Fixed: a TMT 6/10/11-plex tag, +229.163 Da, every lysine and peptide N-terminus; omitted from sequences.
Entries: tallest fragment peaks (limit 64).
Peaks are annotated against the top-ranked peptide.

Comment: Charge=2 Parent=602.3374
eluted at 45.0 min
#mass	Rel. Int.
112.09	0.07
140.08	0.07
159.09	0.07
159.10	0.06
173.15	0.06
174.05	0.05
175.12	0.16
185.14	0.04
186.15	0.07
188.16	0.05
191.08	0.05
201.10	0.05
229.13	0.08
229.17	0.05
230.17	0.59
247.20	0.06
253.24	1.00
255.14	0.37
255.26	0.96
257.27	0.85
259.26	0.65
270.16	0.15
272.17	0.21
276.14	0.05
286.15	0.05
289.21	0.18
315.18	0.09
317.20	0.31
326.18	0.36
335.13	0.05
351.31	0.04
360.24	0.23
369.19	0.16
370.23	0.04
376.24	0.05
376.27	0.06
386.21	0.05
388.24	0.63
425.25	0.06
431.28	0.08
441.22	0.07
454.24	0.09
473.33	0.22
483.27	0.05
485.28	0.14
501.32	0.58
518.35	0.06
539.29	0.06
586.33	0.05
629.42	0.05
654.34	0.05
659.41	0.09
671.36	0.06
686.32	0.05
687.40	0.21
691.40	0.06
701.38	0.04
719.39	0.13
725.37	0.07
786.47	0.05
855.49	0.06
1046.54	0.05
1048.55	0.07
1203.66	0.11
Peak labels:
175.12: y1+ +R
272.17: y2+ +P
386.21: y3+ +N
485.28: y4+ +V
317.20: b1+ +S
388.24: b2+ +A
501.32: b3+ +L
719.39: b4+ +W(+31.99)
255.14: y2-NH3+
369.19: y3-NH3+
686.32: y5-NH3+
370.23: b2-H2O+
701.38: b4-H2O+
289.21: a1+
360.24: a2+
473.33: a3+
691.40: a4+
1203.66: parent+
112.09: imm(R-NH3)
159.09: imm(W)
230.17: cleaved tag
Candidate: SALW(+31.99)VNPR
Confidence: highly likely
PTMs: dioxidation on W4; Formula: C51[13C]4H87N14[15N]O15; Mass error: -0.7 ppm; Intensity explained: 41%; Bonds covered: 7 of 7; Protein's organism: Pisum sativum; Residues whose order the peaks leave open: none

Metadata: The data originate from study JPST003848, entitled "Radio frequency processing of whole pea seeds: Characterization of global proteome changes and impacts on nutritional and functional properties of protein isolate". Taxonomy: Lathyrus oleraceus subsp. oleraceus. Peptides were produced with trypsin as the protease. Analysis was carried out on Q Exactive.